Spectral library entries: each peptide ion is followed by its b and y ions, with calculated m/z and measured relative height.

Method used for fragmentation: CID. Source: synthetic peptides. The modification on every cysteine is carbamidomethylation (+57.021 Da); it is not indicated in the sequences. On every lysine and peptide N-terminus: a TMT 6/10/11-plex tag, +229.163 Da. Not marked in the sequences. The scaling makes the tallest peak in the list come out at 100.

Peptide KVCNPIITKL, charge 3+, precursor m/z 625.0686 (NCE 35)
294.2177|5 b1 2+
343.7519|7 b2 2+
423.7672|13 b3 2+
457.3178|3 y6 2+
480.7887|67 b4 2+
489.3598|12 y2
529.3151|51 b5 2+
585.8571|100 b6 2+
587.4281|23 b1
590.4075|46 y3
594.3546|4 y8 2+
642.3991|30 b7 2+
643.8888|4 y9 2+
686.4965|3 b2
692.9230|11 b8 2+
703.4915|63 y4
816.5756|7 y5
846.5272|2 b3
913.6284|31 y6
960.5701|11 b4
1027.6713|4 y7
1170.7069|2 b6
1187.7019|2 y8
1283.7910|3 b7
1286.7704|1 y9

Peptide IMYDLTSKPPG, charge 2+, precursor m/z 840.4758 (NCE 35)
270.1448|9 y3
343.2543|7 b1
474.2948|6 b2
627.4027|6 y4
637.3581|4 b3
705.9070|100 b8 2+
714.4348|6 y5
752.3850|30 b4
754.4333|13 b9 2+
802.9598|2 b10 2+
815.4824|6 y6
865.4691|5 b5
928.5665|17 y7
966.5168|6 b6
1043.5934|4 y8
1053.5488|3 b7
1206.6567|5 y9
1337.6973|6 y10
1410.8066|13 b8

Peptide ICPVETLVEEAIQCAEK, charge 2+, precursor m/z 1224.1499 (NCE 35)
343.2543|4 b1
376.2757|7 y1
503.2849|31 b2
505.3183|11 y2
576.3555|12 y3
589.3079|3 y8 2+
653.8292|3 y9 2+
699.4061|21 b4
736.3861|52 y4
828.4487|68 b5
864.4446|54 y5
924.4847|12 y14 2+
929.4964|28 b6
977.5287|31 y6
1042.5804|38 b7
1048.5658|71 y7
1141.6488|51 b8
1177.6084|83 y8
1270.6914|33 b9
1306.6510|76 y9
1399.7340|63 b10
1405.7195|80 y10
1470.7711|55 b11
1518.8035|44 y11
1583.8552|57 b12
1619.8512|47 y12
1711.9138|44 b13
1748.8938|14 y13
1847.9622|4 y14
1871.9445|4 b14
1942.9816|8 b15
1945.0150|100 y15

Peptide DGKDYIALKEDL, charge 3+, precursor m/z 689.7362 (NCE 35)
345.1971|9 b1
380.2419|2 b3 2+
402.2186|4 b2
437.7554|100 b4 2+
519.2870|27 b5 2+
575.8290|33 b6 2+
597.3526|2 y8 2+
611.3476|22 b7 2+
654.8661|22 y9 2+
667.8896|20 b8 2+
733.4293|9 y4
833.4950|7 y10 2+
846.5134|9 y5
862.0057|31 y11 2+
874.5035|2 b4
911.0399|4 b10 2+
917.5505|16 y6
1030.6345|4 y7
1037.5668|2 b5
1150.6509|2 b6
1193.6979|22 y8
1221.6880|7 b7